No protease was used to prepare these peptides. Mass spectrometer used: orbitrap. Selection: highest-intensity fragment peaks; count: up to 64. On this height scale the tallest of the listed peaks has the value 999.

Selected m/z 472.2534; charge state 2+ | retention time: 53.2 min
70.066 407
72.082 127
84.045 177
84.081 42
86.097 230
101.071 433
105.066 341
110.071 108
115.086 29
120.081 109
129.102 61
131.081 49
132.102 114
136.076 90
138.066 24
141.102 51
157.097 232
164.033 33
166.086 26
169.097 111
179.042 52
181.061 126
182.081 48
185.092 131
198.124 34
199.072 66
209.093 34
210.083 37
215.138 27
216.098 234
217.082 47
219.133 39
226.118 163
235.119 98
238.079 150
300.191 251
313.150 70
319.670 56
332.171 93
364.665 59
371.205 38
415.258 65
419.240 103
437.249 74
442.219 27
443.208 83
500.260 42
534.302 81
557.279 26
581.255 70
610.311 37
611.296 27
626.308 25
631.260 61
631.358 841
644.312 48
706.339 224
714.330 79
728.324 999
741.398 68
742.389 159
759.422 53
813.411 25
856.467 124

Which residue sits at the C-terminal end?
L/I = leucine or isoleucine.

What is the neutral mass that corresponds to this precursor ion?
In daltons, 942.492, from (m/z − 1.00728) × 2.

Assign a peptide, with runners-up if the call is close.
SPQPPHPAL - confident

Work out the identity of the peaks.
70.066 immonium P; 84.045 immonium Q-NH3; 86.097 immonium L/I; 101.071 immonium Q; 110.071 immonium H; 132.102 y1; 157.097 a2; 185.092 b2; 219.133 y4 2+; 300.191 y3; 313.150 b3; 332.171 int PPH; 419.240 y4-H2O; 437.249 y4; 500.260 int PPHPA; 534.302 y5; 557.279 int PQPPH; 626.308 b6-H2O; 631.358 y6; 644.312 b6; 742.389 y7-NH3; 759.422 y7; 856.467 y8

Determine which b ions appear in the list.
b2, b3 and b6.

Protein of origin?
SHC-transforming protein 4 (SHC4, Q6S5L8), residues 55 to 63.

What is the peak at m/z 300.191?
mz=300.191; ion=y3; description=the last 3 residues (PAL), charge 1+